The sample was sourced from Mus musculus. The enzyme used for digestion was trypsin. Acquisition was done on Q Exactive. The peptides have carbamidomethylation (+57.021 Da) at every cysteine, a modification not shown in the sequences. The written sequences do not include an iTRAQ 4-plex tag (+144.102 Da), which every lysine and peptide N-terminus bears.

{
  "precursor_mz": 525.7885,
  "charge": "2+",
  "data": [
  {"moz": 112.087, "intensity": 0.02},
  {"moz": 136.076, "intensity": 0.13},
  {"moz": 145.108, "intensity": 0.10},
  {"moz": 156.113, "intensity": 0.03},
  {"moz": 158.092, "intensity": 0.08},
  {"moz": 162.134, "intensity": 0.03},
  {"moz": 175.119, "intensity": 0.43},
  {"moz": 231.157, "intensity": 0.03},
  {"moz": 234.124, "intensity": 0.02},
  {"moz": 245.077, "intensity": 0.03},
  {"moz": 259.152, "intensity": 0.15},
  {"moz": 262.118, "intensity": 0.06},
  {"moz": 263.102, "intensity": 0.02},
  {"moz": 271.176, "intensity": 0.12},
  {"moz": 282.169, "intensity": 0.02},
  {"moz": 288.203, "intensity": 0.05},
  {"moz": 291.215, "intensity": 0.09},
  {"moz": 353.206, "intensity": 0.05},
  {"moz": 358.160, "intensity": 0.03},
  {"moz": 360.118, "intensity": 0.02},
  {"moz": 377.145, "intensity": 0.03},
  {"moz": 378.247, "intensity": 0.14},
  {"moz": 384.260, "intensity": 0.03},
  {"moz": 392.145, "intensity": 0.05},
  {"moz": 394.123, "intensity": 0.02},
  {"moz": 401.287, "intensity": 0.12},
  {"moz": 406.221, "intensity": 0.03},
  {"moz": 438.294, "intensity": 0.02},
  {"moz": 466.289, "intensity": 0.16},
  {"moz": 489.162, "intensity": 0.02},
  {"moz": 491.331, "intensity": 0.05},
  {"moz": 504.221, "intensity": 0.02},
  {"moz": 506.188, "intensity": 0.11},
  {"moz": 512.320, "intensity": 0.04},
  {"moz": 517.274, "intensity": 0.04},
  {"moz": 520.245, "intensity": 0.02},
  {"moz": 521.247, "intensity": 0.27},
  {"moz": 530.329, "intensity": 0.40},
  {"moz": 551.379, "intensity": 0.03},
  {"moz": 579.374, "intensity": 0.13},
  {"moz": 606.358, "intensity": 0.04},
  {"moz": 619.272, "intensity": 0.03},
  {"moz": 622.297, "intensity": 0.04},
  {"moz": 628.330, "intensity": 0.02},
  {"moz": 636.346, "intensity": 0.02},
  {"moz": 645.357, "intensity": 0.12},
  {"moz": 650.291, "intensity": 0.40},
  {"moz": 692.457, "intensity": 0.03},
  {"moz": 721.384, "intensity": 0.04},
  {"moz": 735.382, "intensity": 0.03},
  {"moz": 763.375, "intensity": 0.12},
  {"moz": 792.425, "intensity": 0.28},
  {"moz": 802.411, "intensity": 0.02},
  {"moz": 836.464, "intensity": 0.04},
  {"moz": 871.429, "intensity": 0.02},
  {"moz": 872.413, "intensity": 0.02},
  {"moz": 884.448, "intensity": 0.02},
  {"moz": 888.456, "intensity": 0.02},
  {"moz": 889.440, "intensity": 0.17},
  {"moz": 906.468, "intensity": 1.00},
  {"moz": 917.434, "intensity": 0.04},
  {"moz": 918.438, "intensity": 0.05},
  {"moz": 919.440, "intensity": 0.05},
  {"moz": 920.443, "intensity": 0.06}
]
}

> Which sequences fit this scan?
NFDEILR, almost certain, 99%

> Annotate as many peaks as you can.
112.087 = imm R-NH3; 145.108 = whole tag; 158.092 = y1-NH3; 175.119 = y1; 231.157 = a1; 245.077 = internal DE; 259.152 = b1; 263.102 = internal FD; 271.176 = y2-NH3; 288.203 = y2; 358.160 = internal DEI; 384.260 = y3-NH3; 392.145 = internal FDE; 401.287 = y3; 406.221 = b2; 504.221 = b3-NH3; 512.320 = y4-H2O; 517.274 = p-NH3(2+); 521.247 = b3; 530.329 = y4; 622.297 = a4; 628.330 = y5-NH3; 645.357 = y5; 650.291 = b4; 735.382 = a5; 763.375 = b5; 792.425 = y6

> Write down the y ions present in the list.
y1, y2, y3, y4, y5 and y6.

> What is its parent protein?
Peroxiredoxin-6 (Prdx6, O08709), residues 156 to 162 (other genes whose proteins hold it: 1).